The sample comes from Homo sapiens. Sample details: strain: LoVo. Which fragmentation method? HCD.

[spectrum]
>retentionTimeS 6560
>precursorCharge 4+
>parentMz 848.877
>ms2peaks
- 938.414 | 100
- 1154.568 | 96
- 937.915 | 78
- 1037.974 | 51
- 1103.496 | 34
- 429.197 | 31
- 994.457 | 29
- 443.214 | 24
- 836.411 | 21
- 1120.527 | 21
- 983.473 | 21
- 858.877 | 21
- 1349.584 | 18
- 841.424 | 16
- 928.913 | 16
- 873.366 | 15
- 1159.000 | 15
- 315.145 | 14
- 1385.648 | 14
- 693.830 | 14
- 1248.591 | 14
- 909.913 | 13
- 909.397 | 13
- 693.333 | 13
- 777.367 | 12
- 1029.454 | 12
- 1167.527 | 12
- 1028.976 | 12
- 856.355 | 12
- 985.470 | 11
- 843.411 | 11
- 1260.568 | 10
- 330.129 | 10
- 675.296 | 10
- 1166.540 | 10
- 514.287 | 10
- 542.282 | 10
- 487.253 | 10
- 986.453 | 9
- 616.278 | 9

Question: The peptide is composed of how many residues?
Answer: A total of 29 residues.

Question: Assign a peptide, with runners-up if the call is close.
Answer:
* ASQGGTNEQWQMSLGTSEDHQHFTC(+57.02)TIWR (confidence 0.99)

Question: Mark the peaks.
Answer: 315.145 -> QW internal, 616.278 -> b7, 693.333 -> y10++, 693.830 -> y10++ isotope, 836.411 -> y6, 856.355 -> b9-NH3, 858.877 -> y13++, 873.366 -> b9, 909.397 -> y14++, 928.913 -> y15-H2O++, 937.915 -> y15++, 938.414 -> y15++ isotope, 983.473 -> y7, 985.470 -> y16-H2O++, 994.457 -> y16++, 1028.976 -> y17-H2O++, 1029.454 -> y17-NH3++, 1037.974 -> y17++, 1103.496 -> y18++, 1120.527 -> y8, 1159.000 -> y19-NH3++, 1167.527 -> y19++, 1248.591 -> y9, 1260.568 -> y20++, 1385.648 -> y10